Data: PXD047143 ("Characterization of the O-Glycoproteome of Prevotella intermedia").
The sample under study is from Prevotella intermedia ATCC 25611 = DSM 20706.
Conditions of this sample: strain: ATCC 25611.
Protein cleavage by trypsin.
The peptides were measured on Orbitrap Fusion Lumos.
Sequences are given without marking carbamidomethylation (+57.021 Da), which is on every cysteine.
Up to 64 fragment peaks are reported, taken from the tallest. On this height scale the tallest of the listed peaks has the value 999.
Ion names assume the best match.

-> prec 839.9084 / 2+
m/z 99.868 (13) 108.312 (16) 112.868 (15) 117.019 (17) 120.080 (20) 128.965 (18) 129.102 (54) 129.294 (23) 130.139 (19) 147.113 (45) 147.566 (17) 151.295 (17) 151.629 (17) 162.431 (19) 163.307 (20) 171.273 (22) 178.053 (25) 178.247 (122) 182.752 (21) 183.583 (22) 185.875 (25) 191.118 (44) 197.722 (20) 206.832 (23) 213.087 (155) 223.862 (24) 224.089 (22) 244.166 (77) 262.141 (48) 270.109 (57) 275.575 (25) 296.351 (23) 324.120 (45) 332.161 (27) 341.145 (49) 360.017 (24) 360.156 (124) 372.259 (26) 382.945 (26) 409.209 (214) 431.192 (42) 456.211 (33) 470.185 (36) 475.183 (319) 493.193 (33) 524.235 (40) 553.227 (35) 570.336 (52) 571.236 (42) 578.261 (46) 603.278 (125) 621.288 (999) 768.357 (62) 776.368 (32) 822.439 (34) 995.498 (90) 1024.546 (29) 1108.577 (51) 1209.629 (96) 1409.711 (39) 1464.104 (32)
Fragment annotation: 147.113 -> y1 +K, 244.166 -> y2 +P, 372.259 -> y3 +K, 995.498 -> y9, 1108.577 -> y10 +I, 1209.629 -> y11 +T, 1409.711 -> y13 +AE, 270.109 -> b2 +[+26.0157]-QD, 341.145 -> b3 +A, 470.185 -> b4 +E, 571.236 -> b5 +T, 129.102 -> y1-18, 324.120 -> b3-17, 553.227 -> b5-18, 120.080 -> imm F
Candidate: [+26.0157]-QDAETISCAFSAKPK, probable, 90%
Monoisotopic mass: 1677.8032 Da
Precursor mass error: -0.6 ppm
Intensity explained: 20%
Bond coverage: 8 of 14
Residues whose order the peaks leave open: Q1-D2, S7-A12